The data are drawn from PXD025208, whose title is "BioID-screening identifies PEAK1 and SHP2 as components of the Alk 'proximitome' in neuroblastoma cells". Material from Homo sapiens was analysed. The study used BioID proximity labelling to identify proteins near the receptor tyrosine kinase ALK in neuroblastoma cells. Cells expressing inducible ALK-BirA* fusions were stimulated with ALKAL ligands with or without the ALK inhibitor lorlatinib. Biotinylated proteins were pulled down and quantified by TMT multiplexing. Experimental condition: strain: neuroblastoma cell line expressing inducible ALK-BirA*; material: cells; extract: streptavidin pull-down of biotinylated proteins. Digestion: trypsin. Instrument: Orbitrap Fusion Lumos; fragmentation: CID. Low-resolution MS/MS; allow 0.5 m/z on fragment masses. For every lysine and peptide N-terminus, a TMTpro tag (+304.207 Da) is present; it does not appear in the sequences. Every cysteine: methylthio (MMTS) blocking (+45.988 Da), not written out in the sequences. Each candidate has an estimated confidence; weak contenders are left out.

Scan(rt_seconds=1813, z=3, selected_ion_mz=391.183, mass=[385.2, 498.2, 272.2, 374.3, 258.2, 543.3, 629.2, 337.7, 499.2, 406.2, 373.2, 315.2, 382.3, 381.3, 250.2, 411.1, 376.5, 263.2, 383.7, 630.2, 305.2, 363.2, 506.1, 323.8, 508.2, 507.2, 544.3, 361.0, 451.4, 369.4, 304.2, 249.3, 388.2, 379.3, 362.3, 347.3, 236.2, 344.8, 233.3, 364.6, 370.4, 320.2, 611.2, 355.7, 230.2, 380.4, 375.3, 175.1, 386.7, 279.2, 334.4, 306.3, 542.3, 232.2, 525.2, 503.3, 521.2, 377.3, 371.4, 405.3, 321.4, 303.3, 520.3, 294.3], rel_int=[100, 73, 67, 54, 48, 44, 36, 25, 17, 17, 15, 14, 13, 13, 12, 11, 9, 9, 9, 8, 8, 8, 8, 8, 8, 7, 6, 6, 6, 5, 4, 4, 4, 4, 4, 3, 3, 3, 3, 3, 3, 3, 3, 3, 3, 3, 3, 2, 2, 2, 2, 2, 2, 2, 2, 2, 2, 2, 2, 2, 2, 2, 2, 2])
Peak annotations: 175.1 [y1 +R], 411.1 [y3 +SC], 498.2 [y4 +S], 629.2 [y5 +M], 315.2 [y5^2], 383.7 [y6^2 +H], 406.2 [b1 +T], 543.3 [b2 +H], 272.2 [b2^2], 337.7 [b3^2 +M], 381.3 [b4^2 +S], 385.2 [parent-H2O^3], 544.3 [b2 13C], 630.2 [y5 13C]
Peptide: THMSSCR, firm
Molecular formula: C39[13C]7H79N13[15N]2O14S3; Monoisotopic mass: 1170.5269 Da; Explained intensity: 56%; Cleavages seen: 5 of 6; Protein: Zinc finger CCHC domain-containing protein 17 (ZCCHC17, Q9NP64); Protein positions: 47-53; Taxon: Homo sapiens